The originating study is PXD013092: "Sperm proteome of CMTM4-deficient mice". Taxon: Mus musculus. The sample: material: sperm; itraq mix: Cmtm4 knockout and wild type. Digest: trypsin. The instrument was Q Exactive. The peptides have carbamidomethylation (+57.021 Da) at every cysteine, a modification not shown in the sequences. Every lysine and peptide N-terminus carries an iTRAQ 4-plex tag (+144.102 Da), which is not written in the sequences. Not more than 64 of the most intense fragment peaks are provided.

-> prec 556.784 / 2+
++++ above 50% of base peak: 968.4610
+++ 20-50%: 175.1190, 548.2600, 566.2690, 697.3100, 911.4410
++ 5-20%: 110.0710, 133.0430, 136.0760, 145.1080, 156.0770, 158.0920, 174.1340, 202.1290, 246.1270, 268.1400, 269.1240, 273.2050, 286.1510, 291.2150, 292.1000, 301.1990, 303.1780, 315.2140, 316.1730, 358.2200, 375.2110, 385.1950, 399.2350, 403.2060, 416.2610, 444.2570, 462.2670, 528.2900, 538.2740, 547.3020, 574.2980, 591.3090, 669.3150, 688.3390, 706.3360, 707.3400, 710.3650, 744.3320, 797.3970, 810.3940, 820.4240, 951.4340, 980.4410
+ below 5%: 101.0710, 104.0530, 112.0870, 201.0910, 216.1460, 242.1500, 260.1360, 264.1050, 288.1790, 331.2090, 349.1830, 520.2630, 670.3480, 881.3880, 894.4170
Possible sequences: {"GNSYMIQR": 0.99}
Modifications: only the fixed ones; Theoretical neutral mass: 1111.5566 Da; Explained intensity: 55%; Backbone bonds with an ion: 7 of 7; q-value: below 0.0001; Protein match: Integrin alpha-3 (Itga3, Q62470); Position in protein: 222-229
Explained peaks: 175.1190 y1 | 303.1780 y2 | 416.2610 y3 | 547.3020 y4 | 710.3650 y5 | 797.3970 y6 | 911.4410 y7 | 202.1290 b1 | 316.1730 b2 | 403.2060 b3 | 566.2690 b4 | 697.3100 b5 | 810.3940 b6 | 158.0920 y1-NH3 | 286.1510 y2-NH3 | 399.2350 y3-NH3 | 894.4170 y7-NH3 | 385.1950 b3-H2O | 548.2600 b4-H2O | 174.1340 a1 | 288.1790 a2 | 375.2110 a3 | 538.2740 a4 | 669.3150 a5 | 242.1500 internal IQ | 101.0710 imm(Q) | 104.0530 imm(M) | 112.0870 imm(R-NH3) | 136.0760 imm(Y) | 145.1080 intact tag